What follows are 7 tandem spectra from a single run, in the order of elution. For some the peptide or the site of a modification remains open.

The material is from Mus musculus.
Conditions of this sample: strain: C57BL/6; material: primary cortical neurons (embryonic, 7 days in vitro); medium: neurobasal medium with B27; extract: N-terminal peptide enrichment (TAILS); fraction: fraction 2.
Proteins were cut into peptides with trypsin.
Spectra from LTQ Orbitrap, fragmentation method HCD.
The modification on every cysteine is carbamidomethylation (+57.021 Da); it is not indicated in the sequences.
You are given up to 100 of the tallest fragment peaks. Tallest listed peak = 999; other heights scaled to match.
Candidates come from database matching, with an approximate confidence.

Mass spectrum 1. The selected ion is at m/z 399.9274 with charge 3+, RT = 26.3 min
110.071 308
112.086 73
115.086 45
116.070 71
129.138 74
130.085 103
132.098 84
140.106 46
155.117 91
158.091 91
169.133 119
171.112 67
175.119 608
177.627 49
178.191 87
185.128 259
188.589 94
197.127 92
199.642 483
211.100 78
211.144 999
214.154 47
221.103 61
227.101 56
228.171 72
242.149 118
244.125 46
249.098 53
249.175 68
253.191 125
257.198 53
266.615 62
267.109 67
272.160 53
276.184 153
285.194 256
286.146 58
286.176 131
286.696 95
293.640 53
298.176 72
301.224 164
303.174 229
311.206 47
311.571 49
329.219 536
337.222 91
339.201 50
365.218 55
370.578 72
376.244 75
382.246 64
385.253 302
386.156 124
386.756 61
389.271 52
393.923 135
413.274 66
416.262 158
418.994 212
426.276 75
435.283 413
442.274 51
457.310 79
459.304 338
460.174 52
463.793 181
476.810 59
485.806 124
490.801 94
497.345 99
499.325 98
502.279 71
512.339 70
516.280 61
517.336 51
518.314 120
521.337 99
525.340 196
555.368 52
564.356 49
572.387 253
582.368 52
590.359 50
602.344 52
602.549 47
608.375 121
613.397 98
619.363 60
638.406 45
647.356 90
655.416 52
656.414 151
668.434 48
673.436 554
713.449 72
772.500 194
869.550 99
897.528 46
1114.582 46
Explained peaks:
112.086  imm. R-NH3
158.091  y1-NH3
169.133  int(PV-CO)
175.119  y1
197.127  int(PV)
211.144  b2-NH3
228.171  b2
257.198  int(K[+28.0313]Q-CO)
285.194  int(K[+28.0313]Q)
286.696  y4^2
298.176  int(TPV)
301.224  a3
303.174  y2
311.206  b3-H2O
329.219  b3
337.222  y5^2
386.756  y6^2
393.923  parent-H2O^3
426.276  b4
435.283  y7^2
442.274  y3-NH3
459.304  y3
485.806  y8^2
497.345  a5
499.325  int(TLK[+28.0313]Q)
525.340  b5
572.387  y4
608.375  b6-H2O
656.414  y5-NH3
673.436  y5
772.500  y6
869.550  y7
Shortlist: {"AK[+28.0313]TPVTLK[+28.0313]QR": "good"}
Theoretical neutral mass: 1196.7605 Da; Precursor error: -0.1 ppm; Cleavages seen: 8 of 9; Taxon: Mus musculus

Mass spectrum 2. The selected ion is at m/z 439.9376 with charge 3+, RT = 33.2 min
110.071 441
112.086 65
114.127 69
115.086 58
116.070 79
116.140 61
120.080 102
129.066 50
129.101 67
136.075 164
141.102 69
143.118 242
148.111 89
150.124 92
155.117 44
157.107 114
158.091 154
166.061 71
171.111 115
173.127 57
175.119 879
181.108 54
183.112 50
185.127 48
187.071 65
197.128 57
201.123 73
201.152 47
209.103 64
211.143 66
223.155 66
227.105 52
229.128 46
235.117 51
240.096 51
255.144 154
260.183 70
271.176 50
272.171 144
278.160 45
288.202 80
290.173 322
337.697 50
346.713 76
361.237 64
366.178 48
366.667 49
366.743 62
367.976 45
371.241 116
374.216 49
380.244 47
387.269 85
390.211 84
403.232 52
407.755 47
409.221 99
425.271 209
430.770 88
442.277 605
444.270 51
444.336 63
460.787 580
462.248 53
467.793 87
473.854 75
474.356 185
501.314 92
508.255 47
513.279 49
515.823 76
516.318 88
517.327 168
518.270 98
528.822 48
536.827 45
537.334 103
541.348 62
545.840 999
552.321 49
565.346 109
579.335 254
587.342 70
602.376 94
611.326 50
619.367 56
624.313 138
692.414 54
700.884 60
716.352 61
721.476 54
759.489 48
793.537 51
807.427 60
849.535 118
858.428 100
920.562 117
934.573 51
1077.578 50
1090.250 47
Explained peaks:
112.086  imm. R-NH3
136.075  imm. Y
157.107  y1-H2O
158.091  y1-NH3
175.119  y1
361.237  y5^2
425.271  y7^2
460.787  y8^2
517.327  y9^2
537.334  y10-NH3^2
545.840  y10^2
565.346  y4
579.335  b8-H2O
602.376  y11^2
721.476  y5
849.535  y7
920.562  y8
Shortlist: {"GGLGLAGAK[+28.0313]AK[+28.0313]YR": "good"}
Theoretical neutral mass: 1316.7929 Da; Precursor error: -1.4 ppm; Cleavages seen: 8 of 12; Taxon: Mus musculus

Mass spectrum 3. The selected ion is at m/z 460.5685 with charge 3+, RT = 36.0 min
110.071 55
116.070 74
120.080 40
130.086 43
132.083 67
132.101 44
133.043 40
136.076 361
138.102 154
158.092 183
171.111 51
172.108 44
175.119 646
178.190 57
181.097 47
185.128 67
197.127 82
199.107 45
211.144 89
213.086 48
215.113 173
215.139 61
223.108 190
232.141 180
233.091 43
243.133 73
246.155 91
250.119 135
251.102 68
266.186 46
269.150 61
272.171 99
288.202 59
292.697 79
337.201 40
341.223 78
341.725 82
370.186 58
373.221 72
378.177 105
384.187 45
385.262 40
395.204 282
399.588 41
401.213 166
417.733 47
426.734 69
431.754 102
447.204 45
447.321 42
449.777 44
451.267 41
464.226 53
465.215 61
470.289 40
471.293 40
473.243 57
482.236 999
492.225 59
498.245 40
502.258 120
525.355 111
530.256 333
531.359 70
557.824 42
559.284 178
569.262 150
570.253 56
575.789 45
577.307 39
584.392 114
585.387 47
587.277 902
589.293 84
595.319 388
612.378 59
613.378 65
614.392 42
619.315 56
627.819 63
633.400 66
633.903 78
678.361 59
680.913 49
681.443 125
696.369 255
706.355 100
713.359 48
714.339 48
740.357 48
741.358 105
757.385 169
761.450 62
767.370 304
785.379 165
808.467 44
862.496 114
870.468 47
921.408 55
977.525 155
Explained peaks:
136.076  imm. Y
158.092  y1-NH3
171.111  int(PT-CO)
175.119  y1
181.097  int(PT-H2O)
197.127  int(TL-H2O)
199.107  int(PT)
215.113  y2-NH3
215.139  int(TL)
223.108  int(SY-CO)
232.141  y2
233.091  int(SY-H2O)
251.102  int(SY)
272.171  b2
373.221  a3
378.177  y3-NH3
384.187  b3-NH3
395.204  y3
401.213  b3
464.226  y4-H2O
482.236  y4
530.256  b4
559.284  a5
569.262  b5-H2O
570.253  b5-NH3
577.307  y5-H2O
587.277  b5
595.319  y5
678.361  y6-H2O
696.369  y6
757.385  a7
767.370  b7-H2O
785.379  b7
Shortlist: {"R[+14.0157]TEEGPTLSYGR": "tentative", "RTE[+14.0157]EGPTLSYGR": "speculative"}
Localization is not certain.

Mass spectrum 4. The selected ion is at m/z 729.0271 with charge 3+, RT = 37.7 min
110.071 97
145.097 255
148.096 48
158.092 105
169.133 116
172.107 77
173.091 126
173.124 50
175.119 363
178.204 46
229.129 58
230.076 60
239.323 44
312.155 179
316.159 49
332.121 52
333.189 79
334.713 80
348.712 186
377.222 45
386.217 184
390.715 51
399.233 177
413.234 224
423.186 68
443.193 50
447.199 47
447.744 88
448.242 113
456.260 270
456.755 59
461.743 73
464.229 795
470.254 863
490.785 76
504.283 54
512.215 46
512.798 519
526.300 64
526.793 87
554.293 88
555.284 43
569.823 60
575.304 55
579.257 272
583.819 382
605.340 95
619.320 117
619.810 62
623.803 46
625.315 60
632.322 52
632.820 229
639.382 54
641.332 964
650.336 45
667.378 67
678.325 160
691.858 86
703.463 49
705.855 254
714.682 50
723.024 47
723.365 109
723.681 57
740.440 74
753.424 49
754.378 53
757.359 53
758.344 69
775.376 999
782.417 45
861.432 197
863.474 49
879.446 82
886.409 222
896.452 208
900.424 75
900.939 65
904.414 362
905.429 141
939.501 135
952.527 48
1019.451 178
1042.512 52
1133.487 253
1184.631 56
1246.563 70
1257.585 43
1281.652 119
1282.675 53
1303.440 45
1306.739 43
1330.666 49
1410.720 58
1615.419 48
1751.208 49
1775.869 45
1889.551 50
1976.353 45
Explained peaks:
145.097  a2
158.092  y1-NH3
173.091  b2
175.119  y1
229.129  y2-NH3
230.076  int(ND)
312.155  int(PVD)
316.159  y3-NH3
333.189  y3
348.712  b7^2
386.217  b4
413.234  b8^2
443.193  int(PVDM)
447.199  y4-NH3
461.743  b9-NH3^2
464.229  y4
470.254  b9^2
526.793  b10^2
554.293  int(PGK[+28.0313]EN)
575.304  b11-NH3^2
579.257  y5
583.819  b11^2
632.322  b12-H2O^2
632.820  b12-NH3^2
641.332  b12^2
667.378  int(PGK[+28.0313]ENI)
678.325  y6
705.855  b13^2
723.024  parent-H2O^3
723.365  parent-H2O^3 isotope
754.378  b14^2
757.359  y7-H2O
758.344  y7-NH3
775.376  y7
861.432  b16^2
886.409  y8-H2O
900.424  y16^2
904.414  y8
939.501  b9
1019.451  y9
1042.512  y19^2
1133.487  y10
1246.563  y11
1281.652  b12
Shortlist: {"TAGRPGK[+28.0313]ENINDEPVDMSAR": "good"}
Theoretical neutral mass: 2184.0593 Da; Precursor error: +0.1 ppm; Cleavages seen: 15 of 19; Taxon: Mus musculus

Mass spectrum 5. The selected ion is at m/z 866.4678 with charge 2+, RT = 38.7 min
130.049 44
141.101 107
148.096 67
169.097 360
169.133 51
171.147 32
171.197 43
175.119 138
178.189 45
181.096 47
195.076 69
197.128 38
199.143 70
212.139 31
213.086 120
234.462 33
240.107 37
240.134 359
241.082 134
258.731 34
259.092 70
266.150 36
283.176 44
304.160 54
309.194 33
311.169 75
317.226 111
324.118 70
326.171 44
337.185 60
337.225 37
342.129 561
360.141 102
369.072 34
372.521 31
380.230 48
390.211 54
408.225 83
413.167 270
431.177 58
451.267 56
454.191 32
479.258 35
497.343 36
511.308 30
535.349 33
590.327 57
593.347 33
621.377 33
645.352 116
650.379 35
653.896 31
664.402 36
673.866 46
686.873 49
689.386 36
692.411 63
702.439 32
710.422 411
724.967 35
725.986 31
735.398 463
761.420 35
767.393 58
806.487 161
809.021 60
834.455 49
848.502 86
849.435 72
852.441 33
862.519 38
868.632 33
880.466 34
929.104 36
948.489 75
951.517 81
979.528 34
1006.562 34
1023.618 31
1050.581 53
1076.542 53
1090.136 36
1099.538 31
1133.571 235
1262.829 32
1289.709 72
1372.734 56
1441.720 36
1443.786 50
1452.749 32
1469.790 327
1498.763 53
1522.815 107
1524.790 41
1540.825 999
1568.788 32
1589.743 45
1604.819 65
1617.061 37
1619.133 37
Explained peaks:
171.147  a2
175.119  y1
199.143  b2
390.211  y4
590.327  y6
645.352  y12^2
689.386  y7
735.398  y14-CH4SO^2
767.393  y14^2
849.435  y8
948.489  y9
1076.542  y10
1133.571  y11
1289.709  y12
1372.734  y13-CH4SO
1452.749  b14-H2O
1469.790  y14-CH4SO
1540.825  y15-CH4SO
1604.819  y15
Shortlist: {"[+28.0313]-VAPM[+15.9949]K[+28.0313]GQVCVVTGASR": "tentative"}

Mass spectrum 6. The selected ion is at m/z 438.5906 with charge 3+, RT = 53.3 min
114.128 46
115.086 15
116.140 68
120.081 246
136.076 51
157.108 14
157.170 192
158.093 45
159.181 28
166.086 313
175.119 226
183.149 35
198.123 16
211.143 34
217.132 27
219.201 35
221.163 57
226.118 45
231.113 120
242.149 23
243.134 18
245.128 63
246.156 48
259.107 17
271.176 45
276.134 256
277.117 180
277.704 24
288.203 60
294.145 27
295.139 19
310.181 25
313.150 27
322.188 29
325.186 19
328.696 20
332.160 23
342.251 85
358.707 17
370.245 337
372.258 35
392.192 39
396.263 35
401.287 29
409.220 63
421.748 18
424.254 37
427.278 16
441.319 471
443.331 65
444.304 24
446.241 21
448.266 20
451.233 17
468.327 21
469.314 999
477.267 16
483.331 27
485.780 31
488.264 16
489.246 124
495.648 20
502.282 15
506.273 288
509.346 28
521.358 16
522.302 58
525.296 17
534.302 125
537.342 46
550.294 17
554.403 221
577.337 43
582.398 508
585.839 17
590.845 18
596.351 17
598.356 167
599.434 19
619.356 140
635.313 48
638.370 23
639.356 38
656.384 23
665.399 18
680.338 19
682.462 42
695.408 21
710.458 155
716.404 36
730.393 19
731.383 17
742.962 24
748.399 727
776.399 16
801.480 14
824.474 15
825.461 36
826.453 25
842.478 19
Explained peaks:
136.076  imm. Y
157.108  y1-H2O
158.093  y1-NH3
175.119  y1
246.156  y2
271.176  b2
310.181  y5^2
342.251  a3
358.707  y6^2
370.245  b3
392.192  y3-NH3
409.220  y3
483.331  b4
522.302  y4
598.356  b5
619.356  y5
695.408  b6
716.404  y6
Shortlist: {"K[+28.0313]NVIDPPIYAR": "good"}
Theoretical neutral mass: 1312.7503 Da; Precursor error: -0.3 ppm; Cleavages seen: 9 of 10; Taxon: Mus musculus

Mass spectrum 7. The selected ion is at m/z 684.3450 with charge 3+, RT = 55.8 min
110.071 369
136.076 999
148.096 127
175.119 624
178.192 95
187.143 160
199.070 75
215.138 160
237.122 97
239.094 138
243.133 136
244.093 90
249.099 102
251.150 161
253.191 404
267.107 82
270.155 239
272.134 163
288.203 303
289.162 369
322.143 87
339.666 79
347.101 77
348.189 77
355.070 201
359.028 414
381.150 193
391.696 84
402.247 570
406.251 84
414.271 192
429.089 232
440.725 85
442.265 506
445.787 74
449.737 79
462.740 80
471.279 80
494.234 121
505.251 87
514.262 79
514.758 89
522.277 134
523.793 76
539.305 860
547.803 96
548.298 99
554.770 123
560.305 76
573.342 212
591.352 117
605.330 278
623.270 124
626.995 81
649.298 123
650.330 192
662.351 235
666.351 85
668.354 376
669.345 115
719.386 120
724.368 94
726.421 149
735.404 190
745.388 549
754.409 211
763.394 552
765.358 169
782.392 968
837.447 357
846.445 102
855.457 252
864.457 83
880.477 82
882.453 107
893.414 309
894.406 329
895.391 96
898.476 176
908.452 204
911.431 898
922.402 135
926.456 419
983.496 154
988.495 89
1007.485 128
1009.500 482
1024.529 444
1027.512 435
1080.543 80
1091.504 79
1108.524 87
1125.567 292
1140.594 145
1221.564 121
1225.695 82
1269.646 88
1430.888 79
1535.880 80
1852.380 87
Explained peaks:
110.071  imm. H
136.076  imm. Y
175.119  y1
187.143  int(TL-CO)
215.138  int(TL)
243.133  int(LE)
244.093  int(EN)
249.099  int(EH-H2O)
251.150  int(HL)
267.107  int(EH)
270.155  y4^2
272.134  y2-NH3
289.162  y2
381.150  int(NEH)
391.696  y6^2
402.247  y3
414.271  a4
442.265  b4
494.234  int(NEHL)
505.251  b9-H2O^2
514.262  b9^2
522.277  y4-NH3
539.305  y4
554.770  y9-NH3^2
605.330  b5
626.995  y15^3
650.330  y5-H2O
662.351  b6
668.354  y5
735.404  a7
745.388  b7-H2O
763.394  b7
765.358  y6-NH3
782.392  y6
893.414  y7-H2O
894.406  y7-NH3
908.452  b8-H2O
911.431  y7
926.456  b8
988.495  y16-H2O^2
1007.485  y8-NH3
1009.500  b9-H2O
1024.529  y8
1027.512  b9
1108.524  y9-NH3
1125.567  y9
1140.594  b10
1269.646  b11
Shortlist: {"GDLK[+28.0313]YGTYTLENEHLNR": "fair"}